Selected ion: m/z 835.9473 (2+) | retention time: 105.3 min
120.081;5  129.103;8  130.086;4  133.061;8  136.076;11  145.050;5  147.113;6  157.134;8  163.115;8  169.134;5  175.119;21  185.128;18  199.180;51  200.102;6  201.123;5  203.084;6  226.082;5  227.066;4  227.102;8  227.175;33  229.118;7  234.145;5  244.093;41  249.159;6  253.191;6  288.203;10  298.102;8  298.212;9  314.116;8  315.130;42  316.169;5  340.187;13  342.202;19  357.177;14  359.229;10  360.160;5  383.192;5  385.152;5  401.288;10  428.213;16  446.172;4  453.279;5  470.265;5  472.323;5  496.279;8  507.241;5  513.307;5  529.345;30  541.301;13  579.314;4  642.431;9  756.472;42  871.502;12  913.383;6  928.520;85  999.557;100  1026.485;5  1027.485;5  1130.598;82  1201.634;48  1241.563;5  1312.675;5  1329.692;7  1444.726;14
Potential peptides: {"LLDQAMAGDNIGALLR": "very strong"}
Modified residues: none
Error: -1.3 ppm
Matched intensity: 79%
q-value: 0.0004
Order taken from the database: none
What each peak is:
mz,ion
999.557,y10
928.520,y9
1130.598,y11
199.180,a2
1201.634,y12
756.472,y7
315.130,internal DQA
244.093,internal DQ
227.175,b2
529.345,y5
175.119,y1
342.202,b3
185.128,internal AL
428.213,internal LDQA
357.177,internal LDQ
1444.726,y14
541.301,b5
871.502,y8
288.203,y2
401.288,y3
642.431,y6
298.212,internal ALL
157.134,internal AL-CO
229.118,internal LD
1329.692,y13
203.084,internal AM
200.102,internal QA
470.265,b4
472.323,y4
201.123,internal LD-CO
1312.675,y13-NH3
446.172,internal DQAM

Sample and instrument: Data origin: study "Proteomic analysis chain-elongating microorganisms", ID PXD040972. Sample details: organism: Clostridium kluyveri-dominated enrichment culture; material: cell pellet; medium: mineral medium. Protease: trypsin. The instrument was Q Exactive, and the fragmentation method was HCD.